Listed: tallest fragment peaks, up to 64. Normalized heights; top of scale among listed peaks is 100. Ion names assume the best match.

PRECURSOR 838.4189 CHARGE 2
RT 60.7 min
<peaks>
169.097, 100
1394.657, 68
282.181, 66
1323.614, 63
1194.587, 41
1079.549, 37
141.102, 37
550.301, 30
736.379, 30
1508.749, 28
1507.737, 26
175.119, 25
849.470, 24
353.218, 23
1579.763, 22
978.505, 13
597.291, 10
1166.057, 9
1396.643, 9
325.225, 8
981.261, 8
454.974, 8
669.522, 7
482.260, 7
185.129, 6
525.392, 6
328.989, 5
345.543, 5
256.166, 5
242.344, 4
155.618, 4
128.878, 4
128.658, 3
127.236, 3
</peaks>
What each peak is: 175.119 [y1 +R], 550.301 [y4 +FLD], 736.379 [y5 +W], 849.470 [y6 +I], 978.505 [y7 +E], 1079.549 [y8 +T], 1194.587 [y9 +D], 1323.614 [y10 +E], 1394.657 [y11 +A], 1507.737 [y12 +L], 169.097 [b2 +PA], 282.181 [b3 +L], 353.218 [b4 +A], 482.260 [b5 +E], 597.291 [b6 +D], 141.102 [a2], 325.225 [a4], 185.129 [AL internal], 256.166 [ALA internal], 1508.749 [y12 isotope]
Rank 1: PALAEDTEIWFLDR
Match confidence: 99%
Mods: none
Monoisotopic mass: 1674.8253 Da
Mass error: -1.2 ppm
Intensity explained: 87%
Backbone bonds with an ion: 10 of 13
From protein: Tubulin polyglutamylase complex subunit 2 (TPGS2, Q68CL5)
Organism: Homo sapiens
Neutral mass: 1674.823 Da

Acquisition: Organism of origin: Homo sapiens. Digest: trypsin. These are HCD spectra.